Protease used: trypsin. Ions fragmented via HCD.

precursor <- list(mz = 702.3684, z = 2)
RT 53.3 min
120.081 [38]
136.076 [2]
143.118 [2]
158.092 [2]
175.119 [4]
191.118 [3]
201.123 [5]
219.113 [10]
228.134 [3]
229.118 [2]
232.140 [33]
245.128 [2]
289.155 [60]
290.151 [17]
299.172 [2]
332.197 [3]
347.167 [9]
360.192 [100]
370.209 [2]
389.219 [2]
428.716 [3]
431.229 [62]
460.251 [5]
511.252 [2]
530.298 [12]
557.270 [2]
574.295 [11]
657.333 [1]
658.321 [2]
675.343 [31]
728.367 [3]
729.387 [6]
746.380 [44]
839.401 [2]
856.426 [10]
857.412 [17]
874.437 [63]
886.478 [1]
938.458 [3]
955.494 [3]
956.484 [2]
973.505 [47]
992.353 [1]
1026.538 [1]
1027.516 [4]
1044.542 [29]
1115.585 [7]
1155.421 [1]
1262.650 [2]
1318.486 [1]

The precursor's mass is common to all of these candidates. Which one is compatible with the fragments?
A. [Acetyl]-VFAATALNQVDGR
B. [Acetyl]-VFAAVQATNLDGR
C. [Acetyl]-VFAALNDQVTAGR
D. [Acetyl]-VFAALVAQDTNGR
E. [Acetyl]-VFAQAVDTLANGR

B
How many b and y ions does each candidate match? 11 for A, 17 for B, 10 for C, 9 for D and 10 for E.

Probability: 99%
Ions assigned: 175.119 is y1; 232.140 is y2; 347.167 is y3; 460.251 is y4; 574.295 is y5; 675.343 is y6; 746.380 is y7; 874.437 is y8; 973.505 is y9; 1044.542 is y10; 1115.585 is y11; 1262.650 is y12; 289.155 is b2; 360.192 is b3; 431.229 is b4; 530.298 is b5; 729.387 is b7; 158.092 is y1-NH3; 557.270 is y5-NH3; 657.333 is y6-H2O; 658.321 is y6-NH3; 728.367 is y7-H2O; 856.426 is y8-H2O; 857.412 is y8-NH3; 428.716 is y8-H2O^2; 955.494 is y9-H2O; 956.484 is y9-NH3; 1026.538 is y10-H2O; 1027.516 is y10-NH3; 332.197 is a3; 191.118 is int(FA-CO); 201.123 is int(LD-CO); 219.113 is int(FA); 228.134 is int(VQ); 229.118 is int(LD); 290.151 is int(FAA); 299.172 is int(AVQ); 370.209 is int(AAVQ); 389.219 is int(FAAV); 120.081 is imm F